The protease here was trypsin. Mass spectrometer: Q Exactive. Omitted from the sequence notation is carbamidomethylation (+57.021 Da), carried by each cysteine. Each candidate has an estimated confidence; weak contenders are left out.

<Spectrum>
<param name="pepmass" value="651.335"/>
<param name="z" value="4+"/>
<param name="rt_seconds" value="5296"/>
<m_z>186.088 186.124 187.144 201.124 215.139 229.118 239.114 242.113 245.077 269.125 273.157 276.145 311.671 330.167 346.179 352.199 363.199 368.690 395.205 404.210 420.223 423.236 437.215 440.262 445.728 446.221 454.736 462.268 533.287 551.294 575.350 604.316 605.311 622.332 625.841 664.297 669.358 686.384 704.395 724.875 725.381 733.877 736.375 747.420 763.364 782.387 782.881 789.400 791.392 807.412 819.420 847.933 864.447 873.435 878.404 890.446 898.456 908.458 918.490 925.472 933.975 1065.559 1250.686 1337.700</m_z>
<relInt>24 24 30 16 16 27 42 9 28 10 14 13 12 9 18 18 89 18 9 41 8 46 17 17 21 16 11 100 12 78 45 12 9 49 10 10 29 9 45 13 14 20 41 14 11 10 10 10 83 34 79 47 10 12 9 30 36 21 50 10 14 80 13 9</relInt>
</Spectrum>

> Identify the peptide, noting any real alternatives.
HTIAQANATLDESGKFVDELVSTR
Confidence in the match: 99%

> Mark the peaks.
363.199 y3 +STR, 462.268 y4 +V, 575.350 y5 +L, 704.395 y6 +E, 819.420 y7 +D, 918.490 y8 +V, 1065.559 y9 +F, 533.287 y9++, 1250.686 y11 +GK, 625.841 y11++, 1337.700 y12 +S, 669.358 y12++, 733.877 y13++ +E, 791.392 y14++ +D, 847.933 y15++ +L, 898.456 y16++ +T, 933.975 y17++ +A, 239.114 b2 +HT, 352.199 b3 +I, 423.236 b4 +A, 551.294 b5 +Q, 622.332 b6 +A, 311.671 b6++, 736.375 b7 +N, 368.690 b7++, 807.412 b8 +A, 404.210 b8++, 908.458 b9 +T, 454.736 b9++, 686.384 y6-H2O, 724.875 y13-H2O++, 782.387 y14-H2O++, 782.881 y14-NH3++, 925.472 y17-NH3++, 604.316 b6-H2O, 789.400 b8-H2O, 395.205 b8-H2O++, 890.446 b9-H2O, 445.728 b9-H2O++, 446.221 b9-NH3++, 186.088 internal AN, 186.124 internal GK, 187.144 internal TI-CO, 201.124 internal LD-CO, 215.139 internal TI, 229.118 internal LD, 245.077 internal DE, 273.157 internal SGK, 330.167 internal TLD, 420.223 internal SGKF, 725.381 y13-H2O++ M+1

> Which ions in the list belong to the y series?
y3, y4, y5, y6, y7, y8, y9, y11, y12, y13, y14, y15, y16 and y17.

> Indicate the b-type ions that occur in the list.
b2, b3, b4, b5, b6, b7, b8 and b9.

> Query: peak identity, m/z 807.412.
The m/z 807.412 peak is b8, meaning the first 8 residues (HTIAQANA), charge 1+.

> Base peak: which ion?
The peak at m/z 462.268 belongs to y4, i.e. the last 4 residues (VSTR), charge 1+.